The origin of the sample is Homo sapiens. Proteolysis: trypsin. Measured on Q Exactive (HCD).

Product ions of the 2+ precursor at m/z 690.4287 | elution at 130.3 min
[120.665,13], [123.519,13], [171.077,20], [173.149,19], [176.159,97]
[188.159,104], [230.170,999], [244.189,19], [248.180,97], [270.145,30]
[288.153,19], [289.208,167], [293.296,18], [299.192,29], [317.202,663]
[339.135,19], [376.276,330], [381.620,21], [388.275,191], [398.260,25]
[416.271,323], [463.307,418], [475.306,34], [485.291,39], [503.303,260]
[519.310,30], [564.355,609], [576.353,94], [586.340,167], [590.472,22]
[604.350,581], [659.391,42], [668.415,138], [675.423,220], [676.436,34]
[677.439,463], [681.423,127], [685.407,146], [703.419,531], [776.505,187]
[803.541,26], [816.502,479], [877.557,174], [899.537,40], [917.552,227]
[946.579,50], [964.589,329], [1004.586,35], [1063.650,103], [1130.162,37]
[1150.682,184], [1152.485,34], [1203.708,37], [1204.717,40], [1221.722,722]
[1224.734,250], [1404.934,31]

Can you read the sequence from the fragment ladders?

Neutral mass 1378.843 Da (precursor m/z 690.4287, 2+).

y ions, from the C-terminus, starting at water plus a proton (19.018):
y1 376.276: +357.258 = K(+229.16)
y2 463.307: +87.031 = S
y3 564.355: +101.048 = T
y4 677.439: +113.084 = L/I
y5 776.505: +99.066 = V
y6 877.557: +101.052 = T
y7 964.589: +87.032 = S
y8 1063.650: +99.061 = V
MH+ - last y ion: 316.20 = S with the terminal +229.16

With a proton (1.007) as the starting point, the b ladder from the N-terminus reads:
b1 317.202: +316.195 = S with the terminal +229.16
b2 416.271: +99.069 = V
b3 503.303: +87.032 = S
b4 604.350: +101.047 = T
b5 703.419: +99.069 = V
b6 816.502: +113.083 = L/I
b7 917.552: +101.050 = T
b8 1004.586: +87.034 = S
Gap from the last b ion to MH+ - H2O: 357.25 = K(+229.16)

Assigned peptide (+229.16)-SVSTVLTSK(+229.16), theoretical mass 1378.844 Da. The ladders do not distinguish L from I.

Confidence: 99%
Fragment matches: 376.276 (y1), 463.307 (y2), 564.355 (y3), 677.439 (y4), 776.505 (y5), 877.557 (y6), 964.589 (y7), 1063.650 (y8), 317.202 (b1), 416.271 (b2), 503.303 (b3), 604.350 (b4), 703.419 (b5), 816.502 (b6), 917.552 (b7), 1004.586 (b8), 946.579 (y7-H2O), 398.260 (b2-H2O), 485.291 (b3-H2O), 586.340 (b4-H2O), 685.407 (b5-H2O), 899.537 (b7-H2O), 289.208 (a1), 388.275 (a2), 475.306 (a3), 576.353 (a4), 675.423 (a5), 681.423 (p-H2O^2), 270.145 (internal VST-H2O), 288.153 (internal VST), 230.170 (whole tag)